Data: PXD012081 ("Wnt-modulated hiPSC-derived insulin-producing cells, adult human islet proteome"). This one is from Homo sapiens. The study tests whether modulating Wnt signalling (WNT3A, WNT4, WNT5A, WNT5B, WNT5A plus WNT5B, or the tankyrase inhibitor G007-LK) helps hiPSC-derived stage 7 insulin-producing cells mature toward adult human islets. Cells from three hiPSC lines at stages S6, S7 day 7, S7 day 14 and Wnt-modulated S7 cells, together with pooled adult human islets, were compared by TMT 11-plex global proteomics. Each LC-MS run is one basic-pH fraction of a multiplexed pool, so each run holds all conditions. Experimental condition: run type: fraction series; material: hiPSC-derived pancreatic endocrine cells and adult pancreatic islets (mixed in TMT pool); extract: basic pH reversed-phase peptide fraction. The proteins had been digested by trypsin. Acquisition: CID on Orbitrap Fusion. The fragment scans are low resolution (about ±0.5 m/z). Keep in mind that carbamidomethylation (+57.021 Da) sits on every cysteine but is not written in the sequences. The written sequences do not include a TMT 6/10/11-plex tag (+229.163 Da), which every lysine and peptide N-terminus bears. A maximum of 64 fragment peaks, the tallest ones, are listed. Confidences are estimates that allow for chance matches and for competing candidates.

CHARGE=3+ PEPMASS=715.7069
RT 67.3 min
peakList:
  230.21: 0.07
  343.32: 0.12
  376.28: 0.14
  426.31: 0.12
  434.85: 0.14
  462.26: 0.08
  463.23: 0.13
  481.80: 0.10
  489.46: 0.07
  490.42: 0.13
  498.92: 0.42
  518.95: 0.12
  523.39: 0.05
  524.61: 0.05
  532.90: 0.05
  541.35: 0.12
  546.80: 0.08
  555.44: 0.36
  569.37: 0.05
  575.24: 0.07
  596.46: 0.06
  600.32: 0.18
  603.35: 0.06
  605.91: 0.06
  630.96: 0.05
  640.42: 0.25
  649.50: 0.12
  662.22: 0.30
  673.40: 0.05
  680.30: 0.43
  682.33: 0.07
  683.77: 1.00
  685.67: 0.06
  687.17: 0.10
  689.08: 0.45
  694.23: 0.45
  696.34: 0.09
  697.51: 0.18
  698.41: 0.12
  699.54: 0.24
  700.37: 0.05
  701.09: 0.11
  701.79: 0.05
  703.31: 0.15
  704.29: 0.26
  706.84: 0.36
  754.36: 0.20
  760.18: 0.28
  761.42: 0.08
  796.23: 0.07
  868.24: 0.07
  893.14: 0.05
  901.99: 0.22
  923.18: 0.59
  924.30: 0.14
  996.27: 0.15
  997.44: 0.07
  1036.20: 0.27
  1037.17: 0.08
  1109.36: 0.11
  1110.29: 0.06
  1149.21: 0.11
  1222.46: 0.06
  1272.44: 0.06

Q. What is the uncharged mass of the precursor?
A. 2144.099 Da, calculated as (m/z − 1.00728) × 3.

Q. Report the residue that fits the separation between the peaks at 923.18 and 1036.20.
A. With a residue mass of 113.08, leucine or isoleucine (L/I) matches the gap of 113.02.

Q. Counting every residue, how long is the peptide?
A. Its length is 16 residues.

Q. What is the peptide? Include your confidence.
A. LPTVNNQLIYCHSNSR, probability 99%

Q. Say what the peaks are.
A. 376.28: y3, 463.23: y4, 600.32: y5, 760.18: y6, 923.18: y7, 462.26: y7(2+), 1036.20: y8, 518.95: y8(2+), 1149.21: y9, 575.24: y9(2+), 696.34: y11(2+), 569.37: y14(3+), 901.99: y15(2+), 343.32: b1, 541.35: b3, 640.42: b4, 754.36: b5, 868.24: b6, 434.85: b6(2+), 996.27: b7, 498.92: b7(2+), 555.44: b8(2+), 1222.46: b9, 523.39: b3-18, 924.30: y7 13C, 997.44: b7 13C, 1037.17: y8 13C

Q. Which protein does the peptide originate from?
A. Calpain-5 (CAPN5, O15484), residues 140 to 155.

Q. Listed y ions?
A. y3, y4, y5, y6, y7, y8, y9, y11, y14 and y15.

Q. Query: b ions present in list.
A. b1, b3, b4, b5, b6, b7, b8 and b9.